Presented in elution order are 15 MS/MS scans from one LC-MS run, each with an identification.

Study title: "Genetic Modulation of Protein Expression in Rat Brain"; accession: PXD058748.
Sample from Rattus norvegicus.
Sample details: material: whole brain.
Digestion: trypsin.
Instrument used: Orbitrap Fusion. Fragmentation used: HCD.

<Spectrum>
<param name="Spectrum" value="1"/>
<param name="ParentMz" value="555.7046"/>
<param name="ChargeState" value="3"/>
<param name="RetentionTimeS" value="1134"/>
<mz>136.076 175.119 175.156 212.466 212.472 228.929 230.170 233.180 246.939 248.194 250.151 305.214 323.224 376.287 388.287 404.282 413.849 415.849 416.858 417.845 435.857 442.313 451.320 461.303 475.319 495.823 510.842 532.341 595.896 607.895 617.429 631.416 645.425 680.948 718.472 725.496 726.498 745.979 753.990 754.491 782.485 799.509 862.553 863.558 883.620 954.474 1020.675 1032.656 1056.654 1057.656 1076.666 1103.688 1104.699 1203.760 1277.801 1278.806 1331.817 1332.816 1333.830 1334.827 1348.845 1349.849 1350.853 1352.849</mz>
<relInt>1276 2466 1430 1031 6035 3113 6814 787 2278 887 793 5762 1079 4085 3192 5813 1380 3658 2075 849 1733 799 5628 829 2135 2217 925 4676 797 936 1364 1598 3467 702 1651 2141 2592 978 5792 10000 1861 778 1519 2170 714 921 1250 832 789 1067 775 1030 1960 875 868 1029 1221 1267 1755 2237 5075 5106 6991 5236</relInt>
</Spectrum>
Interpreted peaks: [(451.320, "y1 +K(tmtpro)"), (883.620, "y2 +K(tmtpro)"), (442.313, "y2^2"), (1020.675, "y3 +H"), (510.842, "y3^2"), (595.896, "y5^2 +GI"), (631.416, "y6^2 +A"), (404.282, "b1 +(tmtpro)-V"), (475.319, "b2 +A"), (532.341, "b3 +G"), (645.425, "b4 +I"), (782.485, "b5 +H"), (607.895, "b6^2 +K(tmtpro)"), (376.287, "a1"), (617.429, "a4"), (754.491, "a5"), (305.214, "tag ion")]
Peptide matches:
1) (tmtpro)-VAGIHK(tmtpro)K(tmtpro) | 0.99

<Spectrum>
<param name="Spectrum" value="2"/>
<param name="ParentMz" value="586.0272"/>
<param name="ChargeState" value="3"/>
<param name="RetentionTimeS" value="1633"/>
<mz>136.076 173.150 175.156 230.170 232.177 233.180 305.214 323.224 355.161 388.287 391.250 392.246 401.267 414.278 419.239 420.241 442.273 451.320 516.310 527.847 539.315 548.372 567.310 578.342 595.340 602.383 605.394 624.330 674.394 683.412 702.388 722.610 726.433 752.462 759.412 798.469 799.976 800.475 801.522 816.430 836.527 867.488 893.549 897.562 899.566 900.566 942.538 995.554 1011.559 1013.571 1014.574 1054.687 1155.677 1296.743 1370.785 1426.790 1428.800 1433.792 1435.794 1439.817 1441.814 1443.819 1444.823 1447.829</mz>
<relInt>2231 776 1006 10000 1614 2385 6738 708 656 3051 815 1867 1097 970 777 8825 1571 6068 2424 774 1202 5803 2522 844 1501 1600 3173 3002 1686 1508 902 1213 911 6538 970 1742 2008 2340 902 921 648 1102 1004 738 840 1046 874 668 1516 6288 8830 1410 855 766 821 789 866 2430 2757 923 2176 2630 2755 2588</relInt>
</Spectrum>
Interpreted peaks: [(451.320, "y1 +K(tmtpro)"), (1054.687, "y5"), (527.847, "y5^2"), (516.310, "b2 +(tmtpro)-PN"), (702.388, "b3 +W"), (759.412, "b4 +G"), (816.430, "b5 +G"), (674.394, "a3"), (305.214, "tag ion")]
Peptide matches:
1) (tmtpro)-PNWGGGK(tmtpro)K(tmtpro) | 0.90

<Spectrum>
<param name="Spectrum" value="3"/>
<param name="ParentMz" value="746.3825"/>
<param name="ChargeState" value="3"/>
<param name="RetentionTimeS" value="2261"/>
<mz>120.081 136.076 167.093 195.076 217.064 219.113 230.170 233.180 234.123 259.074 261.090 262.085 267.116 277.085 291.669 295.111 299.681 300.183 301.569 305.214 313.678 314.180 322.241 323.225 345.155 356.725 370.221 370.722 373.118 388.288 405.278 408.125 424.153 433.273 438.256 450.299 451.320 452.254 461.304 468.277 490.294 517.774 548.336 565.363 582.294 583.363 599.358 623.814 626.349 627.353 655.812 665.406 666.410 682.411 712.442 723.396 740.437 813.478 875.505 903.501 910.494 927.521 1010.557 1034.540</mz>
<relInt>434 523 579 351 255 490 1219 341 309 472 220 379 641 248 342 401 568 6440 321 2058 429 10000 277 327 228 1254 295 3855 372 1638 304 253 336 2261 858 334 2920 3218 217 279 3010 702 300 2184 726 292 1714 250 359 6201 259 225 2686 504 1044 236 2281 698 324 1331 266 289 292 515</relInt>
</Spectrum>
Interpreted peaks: [(451.320, "y1 +K(tmtpro)"), (565.363, "y2 +N"), (666.410, "y3 +T"), (813.478, "y4 +F"), (927.521, "y5 +N"), (433.273, "b1 +(tmtpro)-Q"), (490.294, "b2 +G"), (627.353, "b3 +H"), (314.180, "b3^2"), (740.437, "b4 +I"), (370.722, "b4^2"), (903.501, "b5 +Y"), (452.254, "b5^2"), (1034.540, "b6 +M"), (517.774, "b6^2"), (582.294, "b7^2 +E"), (655.812, "b8^2 +M(ox)"), (548.336, "y2-NH3"), (910.494, "y5-NH3"), (1010.557, "y6-CH4SO"), (405.278, "a1"), (599.358, "a3"), (712.442, "a4"), (875.505, "a5"), (259.074, "int(EM(ox)-H2O)"), (261.090, "int(ME)"), (262.085, "int(M(ox)N)"), (267.116, "int(YM-CO)"), (277.085, "int(EM(ox))"), (295.111, "int(YM)"), (408.125, "int(MEM(ox))"), (424.153, "int(YME)"), (120.081, "imm F"), (136.076, "imm Y"), (305.214, "tag ion")]
Peptide matches:
1) (tmtpro)-QGHIYMEM(ox)NFTNK(tmtpro) | 0.99

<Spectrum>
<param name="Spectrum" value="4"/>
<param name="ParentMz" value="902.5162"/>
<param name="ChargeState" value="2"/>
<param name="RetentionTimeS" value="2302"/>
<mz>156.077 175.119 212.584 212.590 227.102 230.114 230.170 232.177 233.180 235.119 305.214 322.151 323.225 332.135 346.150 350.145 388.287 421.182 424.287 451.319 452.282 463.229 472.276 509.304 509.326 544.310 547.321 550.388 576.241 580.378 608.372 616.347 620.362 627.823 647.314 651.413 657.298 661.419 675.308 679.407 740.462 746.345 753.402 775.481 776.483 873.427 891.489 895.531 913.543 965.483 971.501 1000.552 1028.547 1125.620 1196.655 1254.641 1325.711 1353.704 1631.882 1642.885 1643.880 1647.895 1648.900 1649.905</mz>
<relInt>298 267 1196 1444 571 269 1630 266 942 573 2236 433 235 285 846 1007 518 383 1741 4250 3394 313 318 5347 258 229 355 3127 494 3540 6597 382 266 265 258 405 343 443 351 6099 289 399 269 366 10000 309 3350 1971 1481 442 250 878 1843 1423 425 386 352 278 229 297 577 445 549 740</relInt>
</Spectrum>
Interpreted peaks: [(451.319, "y1 +K(tmtpro)"), (550.388, "y2 +V"), (776.483, "y4 +PE"), (913.543, "y5 +H"), (1196.655, "y8 +APD"), (452.282, "b1 +(tmtpro)-F"), (509.304, "b2 +G"), (608.372, "b3 +V"), (679.407, "b4 +A"), (891.489, "b6 +PD"), (1028.547, "b7 +H"), (1254.641, "b9 +PE"), (627.823, "b9^2"), (1353.704, "b10 +V"), (661.419, "y3-H2O"), (895.531, "y5-H2O"), (424.287, "a1"), (580.378, "a3"), (651.413, "a4"), (1000.552, "a7"), (1325.711, "a10"), (227.102, "int(PE)"), (235.119, "int(HP)"), (350.145, "int(PDH)"), (421.182, "int(APDH)"), (463.229, "int(HPEV)"), (576.241, "int(PDHPE)"), (675.308, "int(PDHPEV)"), (305.214, "tag ion")]
Peptide matches:
1) (tmtpro)-FGVAPDHPEVK(tmtpro) | 0.99

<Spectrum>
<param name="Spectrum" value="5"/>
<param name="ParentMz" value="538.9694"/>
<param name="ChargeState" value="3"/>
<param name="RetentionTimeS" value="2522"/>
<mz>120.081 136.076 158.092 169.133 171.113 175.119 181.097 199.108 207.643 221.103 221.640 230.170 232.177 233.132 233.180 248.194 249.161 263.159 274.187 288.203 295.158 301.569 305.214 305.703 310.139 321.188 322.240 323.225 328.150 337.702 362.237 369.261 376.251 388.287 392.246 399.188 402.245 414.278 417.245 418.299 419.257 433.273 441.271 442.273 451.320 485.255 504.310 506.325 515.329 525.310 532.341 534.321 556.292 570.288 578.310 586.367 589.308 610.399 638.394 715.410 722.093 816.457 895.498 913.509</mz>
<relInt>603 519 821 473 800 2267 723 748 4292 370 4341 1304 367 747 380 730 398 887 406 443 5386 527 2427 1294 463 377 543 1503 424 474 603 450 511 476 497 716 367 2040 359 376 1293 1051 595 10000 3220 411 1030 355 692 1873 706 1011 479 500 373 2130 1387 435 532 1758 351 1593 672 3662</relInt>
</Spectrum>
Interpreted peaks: [(175.119, "y1 +R"), (274.187, "y2 +V"), (402.245, "y3 +Q"), (515.329, "y4 +L"), (586.367, "y5 +A"), (715.410, "y6 +E"), (816.457, "y7 +T"), (913.509, "y8 +P"), (442.273, "b1 +(tmtpro)-H"), (221.640, "b1^2"), (589.308, "b2 +M(ox)"), (295.158, "b2^2"), (158.092, "y1-NH3"), (895.498, "y8-H2O"), (578.310, "y10-H2O^2"), (525.310, "b2-CH4SO"), (638.394, "b3-CH4SO"), (414.278, "a1"), (171.113, "int(PT-CO)"), (181.097, "int(PT-H2O)"), (199.108, "int(PT)"), (310.139, "int(PTE-H2O)"), (328.150, "int(PTE)"), (399.188, "int(PTEA)"), (305.214, "tag ion")]
Peptide matches:
1) (tmtpro)-HM(ox)IPTEALQVR | 0.99

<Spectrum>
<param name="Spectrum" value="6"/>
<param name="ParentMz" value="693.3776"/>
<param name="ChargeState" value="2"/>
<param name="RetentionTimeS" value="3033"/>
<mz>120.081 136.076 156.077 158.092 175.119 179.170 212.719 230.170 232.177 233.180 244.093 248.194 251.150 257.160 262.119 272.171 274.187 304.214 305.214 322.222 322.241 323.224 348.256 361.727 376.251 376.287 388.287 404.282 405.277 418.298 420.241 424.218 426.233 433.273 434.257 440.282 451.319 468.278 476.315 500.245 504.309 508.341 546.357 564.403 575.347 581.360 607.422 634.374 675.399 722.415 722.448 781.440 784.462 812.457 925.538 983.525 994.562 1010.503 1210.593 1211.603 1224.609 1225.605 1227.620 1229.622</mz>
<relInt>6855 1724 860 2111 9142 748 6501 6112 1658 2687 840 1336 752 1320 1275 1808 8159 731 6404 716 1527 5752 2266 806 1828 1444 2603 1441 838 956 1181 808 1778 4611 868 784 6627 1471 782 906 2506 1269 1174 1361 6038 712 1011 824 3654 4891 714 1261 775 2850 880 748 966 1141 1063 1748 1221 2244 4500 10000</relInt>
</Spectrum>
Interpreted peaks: [(175.119, "y1 +R"), (274.187, "y2 +V"), (1010.503, "y9"), (376.251, "b1 +(tmtpro)-A"), (433.273, "b2 +G"), (504.309, "b3 +A"), (575.347, "b4 +A"), (722.415, "b5 +F"), (983.525, "b7 +FN"), (158.092, "y1-NH3"), (257.160, "y2-NH3"), (500.245, "y4-NH3"), (348.256, "a1"), (405.277, "a2"), (476.315, "a3"), (120.081, "imm F"), (305.214, "tag ion")]
Peptide matches:
1) (tmtpro)-AGAAFFNEVR | 0.99

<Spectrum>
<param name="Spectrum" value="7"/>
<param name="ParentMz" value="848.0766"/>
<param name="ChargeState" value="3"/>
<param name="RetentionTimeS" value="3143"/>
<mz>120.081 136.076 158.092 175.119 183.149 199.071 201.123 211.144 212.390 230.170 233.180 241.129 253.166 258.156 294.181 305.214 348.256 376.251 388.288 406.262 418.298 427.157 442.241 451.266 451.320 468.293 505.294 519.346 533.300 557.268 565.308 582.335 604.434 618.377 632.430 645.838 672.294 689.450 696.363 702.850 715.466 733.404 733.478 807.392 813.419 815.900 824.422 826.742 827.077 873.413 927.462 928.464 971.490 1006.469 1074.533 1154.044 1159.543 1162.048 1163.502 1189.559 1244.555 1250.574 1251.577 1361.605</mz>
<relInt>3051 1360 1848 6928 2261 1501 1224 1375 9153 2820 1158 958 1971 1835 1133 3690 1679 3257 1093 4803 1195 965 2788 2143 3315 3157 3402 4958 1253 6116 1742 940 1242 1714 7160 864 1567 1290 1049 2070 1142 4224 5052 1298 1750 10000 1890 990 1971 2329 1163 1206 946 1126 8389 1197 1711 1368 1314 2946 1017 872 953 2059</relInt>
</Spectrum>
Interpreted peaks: [(175.119, "y1 +R"), (376.251, "b1 +(tmtpro)-A"), (505.294, "b2 +E"), (618.377, "b3 +L"), (733.404, "b4 +D"), (702.850, "b10^2"), (158.092, "y1-NH3"), (258.156, "y2-CH4SO"), (468.293, "y4-CH4SO"), (582.335, "y5-CH4SO"), (813.419, "y8-CH4SO"), (927.462, "y9-CH4SO"), (1074.533, "y10-CH4SO"), (1189.559, "y11-CH4SO"), (1361.605, "y13-CH4SO"), (348.256, "a1"), (826.742, "precursor-CH4SO^3"), (120.081, "imm F"), (305.214, "tag ion"), (827.077, "precursor-CH4SO^3 M+1"), (928.464, "y9-CH4SO M+1")]
Peptide matches:
1) (tmtpro)-AELDDLRGDDFNGSSNPLM(ox)R | 0.90

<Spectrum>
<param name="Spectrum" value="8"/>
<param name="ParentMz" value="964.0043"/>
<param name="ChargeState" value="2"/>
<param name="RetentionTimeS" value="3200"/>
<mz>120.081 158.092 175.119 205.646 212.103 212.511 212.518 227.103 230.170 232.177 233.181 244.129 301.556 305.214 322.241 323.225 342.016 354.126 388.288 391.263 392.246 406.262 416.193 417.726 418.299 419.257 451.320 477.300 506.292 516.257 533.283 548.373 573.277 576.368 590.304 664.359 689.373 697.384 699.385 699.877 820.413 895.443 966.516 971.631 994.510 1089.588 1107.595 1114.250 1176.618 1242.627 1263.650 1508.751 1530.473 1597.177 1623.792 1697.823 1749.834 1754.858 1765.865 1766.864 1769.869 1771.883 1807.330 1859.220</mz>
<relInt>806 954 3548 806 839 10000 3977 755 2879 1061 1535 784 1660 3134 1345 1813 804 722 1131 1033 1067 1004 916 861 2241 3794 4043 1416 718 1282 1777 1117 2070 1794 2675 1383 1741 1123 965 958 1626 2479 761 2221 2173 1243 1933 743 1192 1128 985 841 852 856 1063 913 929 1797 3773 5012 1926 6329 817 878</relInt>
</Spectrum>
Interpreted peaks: [(175.119, "y1 +R"), (533.283, "y4 +PNF"), (590.304, "y5 +G"), (689.373, "y6 +V"), (820.413, "y7 +M"), (1089.588, "y10 +GVL"), (1176.618, "y11 +S"), (1263.650, "y12 +S"), (1508.751, "y15 +SGT"), (419.257, "b1 +(tmtpro)-N"), (506.292, "b2 +S"), (664.359, "b4 +GT"), (895.443, "b7 +SSG"), (994.510, "b8 +V"), (1107.595, "b9 +L"), (158.092, "y1-NH3"), (516.257, "y4-NH3"), (573.277, "y5-NH3"), (391.263, "a1"), (966.516, "a8"), (244.129, "int(SGV)"), (416.193, "int(GPNF)"), (120.081, "imm F"), (305.214, "tag ion")]
Peptide matches:
1) (tmtpro)-NSGTSSGVLMVGPNFR | 0.99

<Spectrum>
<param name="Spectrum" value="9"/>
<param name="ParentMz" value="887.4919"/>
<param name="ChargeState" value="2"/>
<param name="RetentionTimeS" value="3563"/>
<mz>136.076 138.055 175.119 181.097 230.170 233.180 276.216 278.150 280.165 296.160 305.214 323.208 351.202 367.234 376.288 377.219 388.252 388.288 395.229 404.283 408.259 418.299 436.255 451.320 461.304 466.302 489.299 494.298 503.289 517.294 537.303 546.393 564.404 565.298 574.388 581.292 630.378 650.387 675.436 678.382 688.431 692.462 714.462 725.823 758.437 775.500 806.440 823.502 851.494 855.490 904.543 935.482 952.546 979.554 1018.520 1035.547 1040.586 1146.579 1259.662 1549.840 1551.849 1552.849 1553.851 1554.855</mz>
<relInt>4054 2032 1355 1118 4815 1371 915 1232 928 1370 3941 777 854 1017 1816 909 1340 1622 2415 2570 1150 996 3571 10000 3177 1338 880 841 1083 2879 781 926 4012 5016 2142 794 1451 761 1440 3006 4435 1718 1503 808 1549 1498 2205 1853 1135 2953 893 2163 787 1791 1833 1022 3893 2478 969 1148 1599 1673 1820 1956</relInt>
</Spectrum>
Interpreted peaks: [(451.320, "y1 +K(tmtpro)"), (564.404, "y2 +L"), (692.462, "y3 +Q"), (436.255, "b1 +(tmtpro)-M"), (565.298, "b2 +E"), (678.382, "b3 +L"), (806.440, "b4 +Q"), (935.482, "b5 +E"), (546.393, "y2-H2O"), (675.436, "y3-NH3"), (775.500, "y4-CH4SO"), (904.543, "y5-CH4SO"), (1018.520, "b6-CH4SO"), (1146.579, "b7-CH4SO"), (1259.662, "b8-CH4SO"), (408.259, "a1"), (537.303, "a2"), (650.387, "a3"), (855.490, "precursor-CH4SO^2"), (305.214, "tag ion")]
Peptide matches:
1) (tmtpro)-MELQEM(ox)QLK(tmtpro) | 0.99

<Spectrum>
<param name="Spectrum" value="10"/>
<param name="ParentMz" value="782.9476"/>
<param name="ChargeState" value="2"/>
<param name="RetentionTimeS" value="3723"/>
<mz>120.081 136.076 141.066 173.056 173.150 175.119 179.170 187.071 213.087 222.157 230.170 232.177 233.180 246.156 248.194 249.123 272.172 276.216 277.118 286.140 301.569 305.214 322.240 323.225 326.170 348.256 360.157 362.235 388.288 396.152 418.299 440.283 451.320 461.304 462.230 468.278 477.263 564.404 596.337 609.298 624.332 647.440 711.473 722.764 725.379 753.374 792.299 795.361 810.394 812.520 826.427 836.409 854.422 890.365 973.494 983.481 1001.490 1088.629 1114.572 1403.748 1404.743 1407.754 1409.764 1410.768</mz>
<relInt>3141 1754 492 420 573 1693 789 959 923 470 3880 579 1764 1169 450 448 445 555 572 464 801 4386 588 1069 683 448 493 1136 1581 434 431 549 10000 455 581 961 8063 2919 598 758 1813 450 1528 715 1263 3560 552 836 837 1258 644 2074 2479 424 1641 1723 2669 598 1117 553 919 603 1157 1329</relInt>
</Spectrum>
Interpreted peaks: [(451.320, "y1 +K(tmtpro)"), (564.404, "y2 +I"), (711.473, "y3 +F"), (812.520, "y4 +T"), (1088.629, "y6 +FE"), (362.235, "b1 +(tmtpro)-G"), (477.263, "b2 +D"), (624.332, "b3 +F"), (753.374, "b4 +E"), (854.422, "b5 +T"), (1001.490, "b6 +F"), (1114.572, "b7 +I"), (836.409, "b5-H2O"), (983.481, "b6-H2O"), (596.337, "a3"), (725.379, "a4"), (826.427, "a5"), (973.494, "a6"), (249.123, "int(TF)"), (277.118, "int(FE)"), (120.081, "imm F"), (305.214, "tag ion")]
Peptide matches:
1) (tmtpro)-GDFETFIK(tmtpro) | 0.99

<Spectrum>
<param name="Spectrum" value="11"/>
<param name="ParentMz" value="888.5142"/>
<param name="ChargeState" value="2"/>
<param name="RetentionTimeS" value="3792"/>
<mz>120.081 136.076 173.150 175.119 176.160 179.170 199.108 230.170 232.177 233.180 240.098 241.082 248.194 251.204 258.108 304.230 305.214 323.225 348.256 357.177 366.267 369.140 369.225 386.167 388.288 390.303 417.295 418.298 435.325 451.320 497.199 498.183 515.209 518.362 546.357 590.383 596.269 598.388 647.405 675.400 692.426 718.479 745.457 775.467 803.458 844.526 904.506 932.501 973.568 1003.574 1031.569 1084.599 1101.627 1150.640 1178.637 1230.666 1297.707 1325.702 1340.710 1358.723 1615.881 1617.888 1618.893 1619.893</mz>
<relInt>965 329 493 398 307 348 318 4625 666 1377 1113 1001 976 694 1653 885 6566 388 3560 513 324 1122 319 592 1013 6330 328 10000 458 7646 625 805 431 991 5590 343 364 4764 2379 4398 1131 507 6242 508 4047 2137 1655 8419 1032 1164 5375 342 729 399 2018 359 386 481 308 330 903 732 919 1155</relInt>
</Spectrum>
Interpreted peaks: [(451.320, "y1 +K(tmtpro)"), (598.388, "y2 +F"), (745.457, "y3 +F"), (844.526, "y4 +V"), (973.568, "y5 +E"), (1101.627, "y6 +Q"), (1230.666, "y7 +E"), (1358.723, "y8 +Q"), (418.298, "b1 +(tmtpro)-L"), (546.357, "b2 +Q"), (675.400, "b3 +E"), (803.458, "b4 +Q"), (932.501, "b5 +E"), (1031.569, "b6 +V"), (1178.637, "b7 +F"), (1325.702, "b8 +F"), (1084.599, "y6-NH3"), (1340.710, "y8-H2O"), (390.303, "a1"), (518.362, "a2"), (647.405, "a3"), (775.467, "a4"), (904.506, "a5"), (1003.574, "a6"), (1150.640, "a7"), (1297.707, "a8"), (240.098, "int(QE-H2O)"), (258.108, "int(QE)"), (357.177, "int(QEV)"), (386.167, "int(QEQ)"), (515.209, "int(QEQE)"), (120.081, "imm F"), (305.214, "tag ion")]
Peptide matches:
1) (tmtpro)-LQEQEVFFK(tmtpro) | 0.99

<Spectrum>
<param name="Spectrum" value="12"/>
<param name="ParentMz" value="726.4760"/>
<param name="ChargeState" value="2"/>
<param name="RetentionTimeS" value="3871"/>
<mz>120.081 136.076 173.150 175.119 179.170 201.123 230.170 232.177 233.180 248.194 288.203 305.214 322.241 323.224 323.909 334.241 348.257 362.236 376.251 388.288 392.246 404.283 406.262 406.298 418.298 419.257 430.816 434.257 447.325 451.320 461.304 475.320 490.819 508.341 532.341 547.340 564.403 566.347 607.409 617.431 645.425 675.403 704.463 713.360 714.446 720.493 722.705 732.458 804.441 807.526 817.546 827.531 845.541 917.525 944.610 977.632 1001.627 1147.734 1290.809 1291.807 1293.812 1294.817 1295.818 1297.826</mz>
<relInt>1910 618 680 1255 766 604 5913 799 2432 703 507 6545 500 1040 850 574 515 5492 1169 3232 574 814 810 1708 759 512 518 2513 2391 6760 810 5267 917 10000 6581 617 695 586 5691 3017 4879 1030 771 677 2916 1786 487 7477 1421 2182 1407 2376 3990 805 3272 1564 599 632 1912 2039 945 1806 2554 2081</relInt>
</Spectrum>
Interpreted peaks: [(451.320, "y1 +K(tmtpro)"), (508.341, "y2 +G"), (607.409, "y3 +V"), (720.493, "y4 +I"), (807.526, "y5 +S"), (977.632, "y7 +GL"), (362.236, "b1 +(tmtpro)-G"), (475.320, "b2 +L"), (532.341, "b3 +G"), (645.425, "b4 +L"), (732.458, "b5 +S"), (845.541, "b6 +I"), (944.610, "b7 +V"), (1001.627, "b8 +G"), (714.446, "b5-H2O"), (827.531, "b6-H2O"), (334.241, "a1"), (447.325, "a2"), (617.431, "a4"), (704.463, "a5"), (817.546, "a6"), (201.123, "int(LS)"), (305.214, "tag ion")]
Peptide matches:
1) (tmtpro)-GLGLSIVGK(tmtpro) | 0.99

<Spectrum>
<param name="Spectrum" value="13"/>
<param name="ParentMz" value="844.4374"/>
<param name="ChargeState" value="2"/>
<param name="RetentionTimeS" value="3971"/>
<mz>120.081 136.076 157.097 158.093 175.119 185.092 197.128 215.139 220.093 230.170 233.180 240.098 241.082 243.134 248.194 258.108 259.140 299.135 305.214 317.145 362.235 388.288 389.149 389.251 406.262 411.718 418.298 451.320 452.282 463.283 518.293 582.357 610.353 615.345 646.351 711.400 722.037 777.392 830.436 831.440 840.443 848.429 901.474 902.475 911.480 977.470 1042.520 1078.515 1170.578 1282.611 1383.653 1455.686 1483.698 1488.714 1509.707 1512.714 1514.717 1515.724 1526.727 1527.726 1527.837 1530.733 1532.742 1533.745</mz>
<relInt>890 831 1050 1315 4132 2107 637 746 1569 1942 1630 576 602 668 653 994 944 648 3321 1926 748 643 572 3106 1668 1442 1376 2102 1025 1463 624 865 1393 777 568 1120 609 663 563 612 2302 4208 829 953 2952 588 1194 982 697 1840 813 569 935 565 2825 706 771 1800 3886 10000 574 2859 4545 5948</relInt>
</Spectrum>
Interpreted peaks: [(175.119, "y1 +R"), (389.251, "y3 +LT"), (518.293, "y4 +E"), (646.351, "y5 +Q"), (777.392, "y6 +M"), (848.429, "y7 +A"), (977.470, "y8 +E"), (1078.515, "y9 +T"), (1282.611, "y11 +GF"), (406.262, "b1 +(tmtpro)-T"), (463.283, "b2 +G"), (610.353, "b3 +F"), (711.400, "b4 +T"), (840.443, "b5 +E"), (911.480, "b6 +A"), (1042.520, "b7 +M"), (1170.578, "b8 +Q"), (158.093, "y1-NH3"), (259.140, "y2-NH3"), (582.357, "a3"), (389.149, "int(MQE)"), (120.081, "imm F"), (305.214, "tag ion")]
Peptide matches:
1) (tmtpro)-TGFTEAMQELTR | 0.99

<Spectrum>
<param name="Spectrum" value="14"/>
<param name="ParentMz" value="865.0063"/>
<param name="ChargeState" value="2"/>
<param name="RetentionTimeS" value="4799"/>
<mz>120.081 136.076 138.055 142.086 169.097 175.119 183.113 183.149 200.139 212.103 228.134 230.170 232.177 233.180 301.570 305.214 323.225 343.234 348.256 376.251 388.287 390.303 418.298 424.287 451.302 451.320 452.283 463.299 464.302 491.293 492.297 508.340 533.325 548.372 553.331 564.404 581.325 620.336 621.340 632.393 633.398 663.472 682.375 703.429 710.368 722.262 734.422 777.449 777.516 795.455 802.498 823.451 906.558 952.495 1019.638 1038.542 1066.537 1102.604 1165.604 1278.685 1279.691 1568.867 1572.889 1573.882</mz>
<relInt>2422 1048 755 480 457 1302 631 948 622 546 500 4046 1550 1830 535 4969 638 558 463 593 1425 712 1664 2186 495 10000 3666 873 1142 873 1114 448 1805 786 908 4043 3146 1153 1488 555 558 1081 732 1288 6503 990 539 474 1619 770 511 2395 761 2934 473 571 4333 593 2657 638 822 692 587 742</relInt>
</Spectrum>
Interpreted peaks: [(451.320, "y1 +K(tmtpro)"), (564.404, "y2 +L"), (663.472, "y3 +V"), (777.516, "y4 +N"), (906.558, "y5 +E"), (1019.638, "y6 +L"), (452.283, "b1 +(tmtpro)-F"), (581.325, "b2 +E"), (710.368, "b3 +E"), (823.451, "b4 +L"), (952.495, "b5 +E"), (1066.537, "b6 +N"), (1165.604, "b7 +V"), (1278.685, "b8 +L"), (424.287, "a1"), (553.331, "a2"), (682.375, "a3"), (795.455, "a4"), (1038.542, "a6"), (120.081, "imm F"), (305.214, "tag ion"), (1279.691, "b8 M+1")]
Peptide matches:
1) (tmtpro)-FEELENVLK(tmtpro) | 0.99

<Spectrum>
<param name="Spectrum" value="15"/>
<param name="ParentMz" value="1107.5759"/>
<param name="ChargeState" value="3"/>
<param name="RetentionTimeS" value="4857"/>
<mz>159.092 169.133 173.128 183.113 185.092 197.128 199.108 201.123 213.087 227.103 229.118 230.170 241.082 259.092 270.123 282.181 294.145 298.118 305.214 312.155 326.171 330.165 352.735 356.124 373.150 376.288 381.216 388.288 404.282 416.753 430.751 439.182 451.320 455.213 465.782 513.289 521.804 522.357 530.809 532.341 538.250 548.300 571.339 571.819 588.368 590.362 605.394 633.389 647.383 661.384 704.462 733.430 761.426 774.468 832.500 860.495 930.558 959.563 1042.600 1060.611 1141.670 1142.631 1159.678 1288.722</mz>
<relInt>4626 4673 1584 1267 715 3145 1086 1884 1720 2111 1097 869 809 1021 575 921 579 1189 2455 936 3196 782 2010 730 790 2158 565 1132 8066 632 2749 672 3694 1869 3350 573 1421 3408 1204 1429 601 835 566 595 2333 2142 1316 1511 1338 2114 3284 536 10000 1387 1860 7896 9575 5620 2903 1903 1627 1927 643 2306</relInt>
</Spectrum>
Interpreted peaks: [(451.320, "y1 +K(tmtpro)"), (522.357, "y2 +A"), (404.282, "b1 +(tmtpro)-V"), (590.362, "b2 +W"), (647.383, "b3 +G"), (761.426, "b4 +N"), (860.495, "b5 +V"), (959.563, "b6 +V"), (1060.611, "b7 +T"), (1159.678, "b8 +V"), (1288.722, "b9 +E"), (605.394, "y3-CH4SO"), (704.462, "y4-CH4SO"), (930.558, "y6-CH4SO"), (1142.631, "y8-CH4SO"), (1042.600, "b7-H2O"), (1141.670, "b8-H2O"), (376.288, "a1"), (733.430, "a4"), (832.500, "a5"), (169.133, "int(PV-CO)"), (173.128, "int(VT-CO)"), (183.113, "int(VT-H2O)"), (185.092, "int(DP-CO)"), (197.128, "int(PV)"), (199.108, "int(EP-CO)"), (201.123, "int(VT)"), (213.087, "int(DP)"), (227.103, "int(EP)"), (229.118, "int(VE)"), (241.082, "int(EE-H2O)"), (259.092, "int(EE)"), (312.155, "int(DPV)"), (326.171, "int(PVE)"), (330.165, "int(TVE)"), (373.150, "int(WAD)"), (439.182, "int(EPDP)"), (455.213, "int(PVEE)"), (538.250, "int(PDPEV)"), (159.092, "imm W"), (305.214, "tag ion")]
Peptide matches:
1) (tmtpro)-VWGNVVTVEWADPVEEPDPEVM(ox)AK(tmtpro) | 0.90